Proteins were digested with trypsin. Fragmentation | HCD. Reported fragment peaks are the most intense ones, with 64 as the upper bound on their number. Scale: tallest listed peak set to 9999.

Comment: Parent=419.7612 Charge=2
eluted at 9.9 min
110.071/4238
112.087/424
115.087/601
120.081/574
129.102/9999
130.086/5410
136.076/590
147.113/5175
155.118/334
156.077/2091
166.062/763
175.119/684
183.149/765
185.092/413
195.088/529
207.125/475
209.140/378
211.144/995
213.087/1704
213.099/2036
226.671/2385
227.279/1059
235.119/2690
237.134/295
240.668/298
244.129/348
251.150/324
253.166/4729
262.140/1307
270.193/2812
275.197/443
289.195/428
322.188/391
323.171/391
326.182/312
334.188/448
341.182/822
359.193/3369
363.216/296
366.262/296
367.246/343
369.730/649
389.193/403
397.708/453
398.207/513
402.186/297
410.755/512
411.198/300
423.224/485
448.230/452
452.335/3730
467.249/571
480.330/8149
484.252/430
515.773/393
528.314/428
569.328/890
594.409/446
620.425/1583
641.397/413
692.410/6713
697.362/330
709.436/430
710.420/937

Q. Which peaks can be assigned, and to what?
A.
y(1)	147.11
y(2)	262.14
y(3)	359.19
y(5)	569.33
y(6)^2+	363.22
b(2)	270.19
b(3)	367.25
b(4)	480.33
b(4)^2+	240.67
b(5)^2+	289.20
b(6)	692.41
y(1)-H2O	129.10
y(1)-NH3	130.09
y(2)-H2O	244.13
y(3)-H2O	341.18
b(2)-NH3	253.17
a(4)	452.34
prec-H2O^2+	410.76
int(PL-CO)	183.15
int(PD-CO)	185.09
int(PL)	211.14
int(PD)	213.09
int(PLPD)	423.22
imm R-NH3	112.09

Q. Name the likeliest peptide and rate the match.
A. LRPLPDK (confident, 99%)

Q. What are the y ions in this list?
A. y1, y2, y3, y5 and y6.